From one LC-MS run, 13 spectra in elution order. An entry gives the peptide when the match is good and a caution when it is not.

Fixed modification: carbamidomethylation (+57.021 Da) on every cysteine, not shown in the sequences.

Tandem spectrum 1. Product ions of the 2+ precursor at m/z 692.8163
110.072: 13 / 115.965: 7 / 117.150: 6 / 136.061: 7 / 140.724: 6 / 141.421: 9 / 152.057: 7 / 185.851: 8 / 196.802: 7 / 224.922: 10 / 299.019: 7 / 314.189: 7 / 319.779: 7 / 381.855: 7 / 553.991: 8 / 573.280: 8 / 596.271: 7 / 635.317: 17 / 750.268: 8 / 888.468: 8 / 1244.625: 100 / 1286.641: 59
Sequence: not identified

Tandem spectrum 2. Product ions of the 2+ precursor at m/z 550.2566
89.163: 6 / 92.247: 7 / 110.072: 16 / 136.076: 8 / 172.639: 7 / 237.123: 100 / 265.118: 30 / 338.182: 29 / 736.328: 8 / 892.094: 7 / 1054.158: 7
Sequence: TYVPADDYR (moderate, 80%)
Ions assigned:
m/z 136.076: imm. Y
m/z 237.123: a2
m/z 265.118: b2
m/z 338.182: y2
m/z 736.328: y6

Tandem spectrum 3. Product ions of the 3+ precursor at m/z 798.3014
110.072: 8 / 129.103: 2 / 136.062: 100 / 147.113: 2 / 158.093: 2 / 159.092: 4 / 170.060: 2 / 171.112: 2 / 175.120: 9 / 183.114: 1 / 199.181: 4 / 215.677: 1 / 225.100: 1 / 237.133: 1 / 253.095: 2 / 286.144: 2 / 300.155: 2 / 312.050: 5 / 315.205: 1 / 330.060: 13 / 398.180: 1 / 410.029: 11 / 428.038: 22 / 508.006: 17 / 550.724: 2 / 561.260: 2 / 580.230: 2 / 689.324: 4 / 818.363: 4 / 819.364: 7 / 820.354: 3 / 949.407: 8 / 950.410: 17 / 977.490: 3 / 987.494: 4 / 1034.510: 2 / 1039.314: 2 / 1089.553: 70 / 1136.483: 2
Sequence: no reliable match

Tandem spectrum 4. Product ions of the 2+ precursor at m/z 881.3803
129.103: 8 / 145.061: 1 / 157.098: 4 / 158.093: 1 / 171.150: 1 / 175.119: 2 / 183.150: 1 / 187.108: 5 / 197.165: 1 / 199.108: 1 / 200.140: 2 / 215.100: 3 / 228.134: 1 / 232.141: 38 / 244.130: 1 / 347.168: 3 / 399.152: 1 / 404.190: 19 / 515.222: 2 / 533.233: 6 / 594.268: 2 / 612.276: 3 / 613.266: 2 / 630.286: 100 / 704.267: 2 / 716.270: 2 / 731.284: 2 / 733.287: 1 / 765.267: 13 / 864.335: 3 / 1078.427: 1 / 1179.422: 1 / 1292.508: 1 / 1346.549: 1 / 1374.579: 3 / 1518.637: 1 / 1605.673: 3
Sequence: no reliable match

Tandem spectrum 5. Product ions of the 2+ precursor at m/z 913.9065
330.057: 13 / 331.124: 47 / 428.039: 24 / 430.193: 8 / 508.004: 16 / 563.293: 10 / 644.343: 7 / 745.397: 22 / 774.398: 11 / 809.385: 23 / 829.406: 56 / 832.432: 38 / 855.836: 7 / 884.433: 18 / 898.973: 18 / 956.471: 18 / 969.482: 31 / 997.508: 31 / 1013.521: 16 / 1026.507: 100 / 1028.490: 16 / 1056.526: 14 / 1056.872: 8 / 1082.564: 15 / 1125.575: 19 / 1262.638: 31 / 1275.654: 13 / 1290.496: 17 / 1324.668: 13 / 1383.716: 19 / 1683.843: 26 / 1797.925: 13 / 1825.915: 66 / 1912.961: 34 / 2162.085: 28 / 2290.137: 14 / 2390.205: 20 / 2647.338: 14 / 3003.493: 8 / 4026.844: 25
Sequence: unknown

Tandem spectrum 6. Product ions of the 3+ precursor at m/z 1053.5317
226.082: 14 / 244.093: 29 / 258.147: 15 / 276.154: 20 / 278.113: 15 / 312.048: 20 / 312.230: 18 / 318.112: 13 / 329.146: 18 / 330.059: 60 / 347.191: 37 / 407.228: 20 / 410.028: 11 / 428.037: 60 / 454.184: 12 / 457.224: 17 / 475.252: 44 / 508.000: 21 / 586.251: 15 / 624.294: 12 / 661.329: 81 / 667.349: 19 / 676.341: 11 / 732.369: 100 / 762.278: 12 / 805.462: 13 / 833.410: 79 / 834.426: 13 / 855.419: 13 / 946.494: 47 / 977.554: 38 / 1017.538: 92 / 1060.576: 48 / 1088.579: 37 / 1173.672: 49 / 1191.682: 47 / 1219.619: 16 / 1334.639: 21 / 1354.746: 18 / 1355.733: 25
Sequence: IVVIQDHTATLYNEGGIDMAALTAWQAEK (very high, 99%)
Ions assigned:
m/z 244.093: internal QD
m/z 258.147: y2-H2O
m/z 276.154: y2
m/z 278.113: internal YN
m/z 312.230: b3
m/z 318.112: internal DMA
m/z 329.146: internal QAE
m/z 347.191: y3
m/z 457.224: internal AWQA
m/z 475.252: y4
m/z 661.329: y5
m/z 732.369: y6
m/z 805.462: b7
m/z 833.410: y7
m/z 946.494: y8
m/z 977.554: b9
m/z 1017.538: y9
m/z 1060.576: b10-H2O
m/z 1088.579: y10
m/z 1173.672: b11-H2O
m/z 1191.682: b11
m/z 1219.619: y11
m/z 1334.639: y12
m/z 1354.746: b12

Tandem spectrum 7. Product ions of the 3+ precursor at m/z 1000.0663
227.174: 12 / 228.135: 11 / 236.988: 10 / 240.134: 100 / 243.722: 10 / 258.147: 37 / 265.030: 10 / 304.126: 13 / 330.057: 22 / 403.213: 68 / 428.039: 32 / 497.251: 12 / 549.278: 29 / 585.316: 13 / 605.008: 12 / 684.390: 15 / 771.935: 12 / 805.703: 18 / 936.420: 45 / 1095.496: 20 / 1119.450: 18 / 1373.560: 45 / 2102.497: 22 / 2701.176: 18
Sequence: no peptide assigned

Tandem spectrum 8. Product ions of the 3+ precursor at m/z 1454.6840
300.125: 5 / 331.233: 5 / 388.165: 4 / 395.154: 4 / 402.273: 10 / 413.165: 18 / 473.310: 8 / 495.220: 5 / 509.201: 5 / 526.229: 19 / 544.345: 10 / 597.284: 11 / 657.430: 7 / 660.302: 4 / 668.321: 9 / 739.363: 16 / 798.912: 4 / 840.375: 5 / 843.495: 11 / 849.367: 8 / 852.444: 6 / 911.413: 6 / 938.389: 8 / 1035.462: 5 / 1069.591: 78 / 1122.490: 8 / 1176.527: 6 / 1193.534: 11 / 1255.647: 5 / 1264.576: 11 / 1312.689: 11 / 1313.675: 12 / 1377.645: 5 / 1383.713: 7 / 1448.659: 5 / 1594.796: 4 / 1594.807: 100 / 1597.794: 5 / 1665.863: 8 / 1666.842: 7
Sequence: TSEGGVFNNAAQVWNHTFYWNCLAPNAGGEPEGELAAAIAK (high, 90%)
Ions assigned:
m/z 331.233: y3
m/z 388.165: internal NCL
m/z 402.273: y4
m/z 413.165: internal GEPE
m/z 473.310: y5
m/z 526.229: internal PNAGGE
m/z 544.345: y6
m/z 597.284: internal PEGELA
m/z 657.430: y7
m/z 660.302: b7-H2O
m/z 843.495: y9
m/z 1069.591: y11
m/z 1176.527: b12
m/z 1255.647: y13
m/z 1312.689: y14
m/z 1383.713: y15
m/z 1448.659: precursor-H2O+++
m/z 1594.807: y17
m/z 1665.863: y18

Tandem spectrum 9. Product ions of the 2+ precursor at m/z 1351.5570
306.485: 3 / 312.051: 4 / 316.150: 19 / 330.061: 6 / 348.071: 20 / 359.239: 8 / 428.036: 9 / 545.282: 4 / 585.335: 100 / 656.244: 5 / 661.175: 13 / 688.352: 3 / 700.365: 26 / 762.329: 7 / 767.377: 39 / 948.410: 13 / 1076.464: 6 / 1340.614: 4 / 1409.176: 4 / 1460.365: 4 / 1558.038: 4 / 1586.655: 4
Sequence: not identified

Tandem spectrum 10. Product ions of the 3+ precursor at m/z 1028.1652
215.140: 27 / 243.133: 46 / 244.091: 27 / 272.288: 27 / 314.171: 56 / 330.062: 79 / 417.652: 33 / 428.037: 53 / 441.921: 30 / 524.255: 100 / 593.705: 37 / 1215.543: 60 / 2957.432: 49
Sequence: LEALEAELQTLQDQVADPDFFGQPHDR (low, 60%)
Ions assigned:
m/z 215.140: a2
m/z 243.133: b2
m/z 244.091: internal QD
m/z 314.171: b3
m/z 524.255: y4
m/z 1215.543: y10

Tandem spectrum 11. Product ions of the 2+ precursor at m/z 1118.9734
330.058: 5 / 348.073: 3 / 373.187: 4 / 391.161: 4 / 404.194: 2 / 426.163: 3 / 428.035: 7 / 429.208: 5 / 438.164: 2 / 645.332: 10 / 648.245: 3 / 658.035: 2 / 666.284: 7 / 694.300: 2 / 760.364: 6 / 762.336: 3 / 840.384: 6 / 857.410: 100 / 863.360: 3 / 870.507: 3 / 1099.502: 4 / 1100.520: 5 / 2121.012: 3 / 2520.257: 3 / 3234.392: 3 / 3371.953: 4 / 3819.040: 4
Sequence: HGPCPSCGGSDRFRFDDGGR (low, 60%)
Ions assigned:
m/z 404.194: y4
m/z 666.284: y6

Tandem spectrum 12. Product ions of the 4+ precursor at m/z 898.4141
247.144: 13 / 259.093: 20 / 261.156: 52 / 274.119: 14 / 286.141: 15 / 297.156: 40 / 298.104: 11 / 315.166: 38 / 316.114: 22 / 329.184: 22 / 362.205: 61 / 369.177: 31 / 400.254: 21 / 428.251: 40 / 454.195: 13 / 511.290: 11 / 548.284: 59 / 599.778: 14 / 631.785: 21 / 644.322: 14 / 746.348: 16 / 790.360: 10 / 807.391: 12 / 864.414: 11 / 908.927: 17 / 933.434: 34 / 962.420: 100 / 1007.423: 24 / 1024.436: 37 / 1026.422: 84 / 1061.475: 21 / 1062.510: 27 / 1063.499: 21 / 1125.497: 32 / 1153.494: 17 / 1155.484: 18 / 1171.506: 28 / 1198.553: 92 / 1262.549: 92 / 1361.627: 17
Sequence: unknown

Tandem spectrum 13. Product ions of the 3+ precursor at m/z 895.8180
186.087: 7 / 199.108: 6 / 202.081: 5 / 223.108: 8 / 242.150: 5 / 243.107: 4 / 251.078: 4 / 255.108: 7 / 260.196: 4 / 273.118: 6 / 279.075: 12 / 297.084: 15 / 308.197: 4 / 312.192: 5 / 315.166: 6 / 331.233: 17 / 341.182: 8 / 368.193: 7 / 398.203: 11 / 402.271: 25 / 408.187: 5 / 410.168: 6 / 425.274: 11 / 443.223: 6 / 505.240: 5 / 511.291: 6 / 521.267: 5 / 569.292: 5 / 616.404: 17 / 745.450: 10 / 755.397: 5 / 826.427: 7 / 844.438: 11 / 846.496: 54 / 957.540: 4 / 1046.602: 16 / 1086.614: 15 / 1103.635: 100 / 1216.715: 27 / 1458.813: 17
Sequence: QNGDVLSPAQENLFLTRWLATALK (low, 60%)
Ions assigned:
m/z 243.107: b2
m/z 260.196: y2
m/z 331.233: y3
m/z 616.404: y6
m/z 1086.614: y19++

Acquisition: Phosphopeptide enrichment by HAMMOC; proteomics LC-MS/MS processed with MaxQuant. Peptides were produced with trypsin as the protease.